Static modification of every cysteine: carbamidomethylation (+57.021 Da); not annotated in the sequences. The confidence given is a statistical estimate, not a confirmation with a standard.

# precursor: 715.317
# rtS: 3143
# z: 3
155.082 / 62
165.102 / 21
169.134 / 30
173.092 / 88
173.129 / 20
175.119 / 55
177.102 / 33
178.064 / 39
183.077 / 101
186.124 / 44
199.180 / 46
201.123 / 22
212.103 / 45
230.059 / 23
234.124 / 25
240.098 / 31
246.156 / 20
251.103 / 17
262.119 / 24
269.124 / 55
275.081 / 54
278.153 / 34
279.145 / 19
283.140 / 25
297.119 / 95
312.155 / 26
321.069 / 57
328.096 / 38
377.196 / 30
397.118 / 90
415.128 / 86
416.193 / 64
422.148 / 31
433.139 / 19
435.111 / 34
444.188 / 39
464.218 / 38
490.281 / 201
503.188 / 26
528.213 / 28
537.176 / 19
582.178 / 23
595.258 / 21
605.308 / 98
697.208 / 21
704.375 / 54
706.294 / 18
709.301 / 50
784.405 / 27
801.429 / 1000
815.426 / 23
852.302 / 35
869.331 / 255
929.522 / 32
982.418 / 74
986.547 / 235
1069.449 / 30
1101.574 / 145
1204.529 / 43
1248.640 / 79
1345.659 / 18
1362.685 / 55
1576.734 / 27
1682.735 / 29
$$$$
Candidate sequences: {"EAGGFCCNFDGKPVDLMAR": 0.99}
Modified residues: only the fixed ones; Elemental formula: C90H138N26O29S3; Theoretical neutral mass: 2142.9285 Da; Cleavages seen: 13 of 18; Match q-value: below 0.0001; Protein match: Inositol-1-monophosphatase (A0A5K4FD47); Location: 222-240; Taxon: Schistosoma mansoni; Precursor neutral mass: 2142.929 Da; Residues whose order the peaks leave open: E1-F5
Fragment ions: a2 = 173.092 | y1 = 175.119 | b2-18 = 183.077 | internal GK = 186.124 | internal NF-28 = 234.124 | b3-18 = 240.098 | y2 = 246.156 | internal NF = 262.119 | internal CN = 275.081 | b4-18 = 297.119 | internal PVD = 312.155 | internal CC = 321.069 | y3 = 377.196 | internal CNF = 422.148 | internal CCN = 435.111 | b5-18 = 444.188 | y4 = 490.281 | internal CNFD = 537.176 | internal FCCN = 582.178 | y5 = 605.308 | y6 = 704.375 | y7-17 = 784.405 | y7 = 801.429 | y8 = 929.522 | y9 = 986.547 | y10 = 1101.574 | y11 = 1248.640 | y12-17 = 1345.659 | y12 = 1362.685 | y14 = 1682.735

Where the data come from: Sample species: Schistosoma mansoni. Adult worms perfused from mice at 45 days, fixed in RNAlater, microdissected; sonicated, RapiGest denaturation, reduction/alkylation, trypsin digestion; nano-LC-MS/MS DDA on Q Exactive HF, Orbitrap Fusion (CID/HCD) or Q Exactive (geLC). Sample details: material: esophageal fragment; time: adult, 45 days after mouse infection. The protease here was trypsin.